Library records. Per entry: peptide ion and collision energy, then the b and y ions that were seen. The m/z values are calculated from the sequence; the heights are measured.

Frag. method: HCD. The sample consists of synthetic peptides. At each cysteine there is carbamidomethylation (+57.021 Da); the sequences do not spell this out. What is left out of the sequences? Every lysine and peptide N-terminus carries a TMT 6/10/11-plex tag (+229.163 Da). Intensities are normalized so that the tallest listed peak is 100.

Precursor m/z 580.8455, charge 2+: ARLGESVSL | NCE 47
132.10 100 y1
219.13 87 y2
301.21 34 b1
314.21 17 b4++
378.73 93 b5++
405.23 3 y4
422.25 53 b6++
457.31 11 b2
471.78 6 b7++
515.30 7 b8++
570.39 2 b3
627.41 4 b4
756.46 23 b5
843.49 15 b6
860.48 1 y8

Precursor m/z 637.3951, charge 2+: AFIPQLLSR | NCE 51
175.12 36 y1
262.15 9 y2
301.21 77 b1
357.22 1 y6++
375.24 5 y3
448.28 100 b2
488.32 4 y4
561.36 75 b3
616.38 1 y5
658.41 2 b4
713.43 10 y6
786.47 7 b5
826.51 1 y7
973.58 1 y8

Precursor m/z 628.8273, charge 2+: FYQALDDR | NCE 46
175.12 100 y1
290.15 87 y2
377.24 44 b1
405.17 5 y3
518.26 2 y4
540.30 31 b2
589.29 4 y5
668.36 34 b3
717.35 1 y6
739.40 10 b4
880.42 4 y7
967.51 1 b6

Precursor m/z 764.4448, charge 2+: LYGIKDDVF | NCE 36
343.25 21 b1
506.32 11 b2
517.34 5 b5++
563.34 12 b3
574.86 25 b6++
632.37 100 b7++
676.42 9 b4
681.91 10 b8++
852.47 10 y5
965.55 2 y6
1022.57 12 y7
1185.64 16 y8

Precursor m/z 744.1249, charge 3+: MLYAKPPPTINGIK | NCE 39
361.21 24 b1
376.28 28 y1
474.29 23 b2
486.31 4 y7++
489.36 5 y2
533.33 100 b5++
534.83 29 y8++
546.38 17 y3
581.86 18 b6++
583.36 17 y9++
630.38 1 b7++
637.36 22 b3
660.42 22 y4
708.40 20 b4
729.43 8 b9++
761.99 4 y10++
773.51 8 y5
785.98 2 b10++
797.51 2 y11++
843.00 2 b11++
871.51 4 b12++
874.56 6 y6
879.04 3 y12++
935.58 2 y13++
971.61 18 y7
1065.65 19 b5
1068.66 21 y8
1165.71 31 y9

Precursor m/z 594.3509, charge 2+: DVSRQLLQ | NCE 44
147.08 82 y1
260.16 27 y2
344.20 100 b4++
345.20 92 b1
408.23 44 b5++
444.27 71 b2
464.77 22 b6++
501.30 4 y4
521.32 13 b7++
531.30 46 b3
657.40 3 y5
687.40 42 b4
744.44 13 y6
815.46 5 b5
843.50 46 y7
928.54 2 b6

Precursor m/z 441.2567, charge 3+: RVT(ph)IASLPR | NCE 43
175.12 67 y1
193.64 100 b1++
243.17 5 b2++
272.17 57 y2
333.68 7 b3++
385.26 17 y3
386.27 19 b1
472.29 71 y4
485.34 6 b2
543.32 96 y5
656.41 24 y6

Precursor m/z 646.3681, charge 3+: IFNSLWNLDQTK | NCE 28
343.25 5 b1
376.28 33 y1
477.32 49 y2
604.37 6 b3
605.38 39 y3
691.40 24 b4
720.41 61 y4
804.48 100 b5
833.49 15 y5
947.54 13 y6
990.56 22 b6
1104.60 21 b7

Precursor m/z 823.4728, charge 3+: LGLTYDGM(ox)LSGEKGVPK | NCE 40
343.25 22 b1
376.28 14 y1
400.28 25 b2
473.33 100 y2
493.84 11 y5++
513.36 22 b3
558.36 3 y6++
572.40 4 y3
586.87 12 y7++
614.41 17 b4
629.42 14 y4
630.39 10 y8++
686.93 5 y9++
760.45 2 y10++
777.47 6 b5
788.96 1 y11++
892.50 33 b6
920.50 1 b13++
949.01 2 b14++
949.52 12 b7
986.68 4 y5
1096.55 1 b8
1172.74 4 y7
1259.77 4 y8

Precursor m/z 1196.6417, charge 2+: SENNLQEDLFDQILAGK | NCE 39
317.20 22 b1
376.28 49 y1
433.30 100 y2
446.24 42 b2
504.33 98 y3
560.29 36 b3
617.42 81 y4
674.33 88 b4
730.50 22 y5
787.41 54 b5
858.56 49 y6
915.47 54 b6
973.59 16 y7
1044.52 22 b7
1120.66 16 y8
1159.54 69 b8
1233.74 26 y9
1272.63 23 b9
1348.77 14 y10
1419.70 13 b10
1477.81 8 y11
1534.72 29 b11
1662.78 9 b12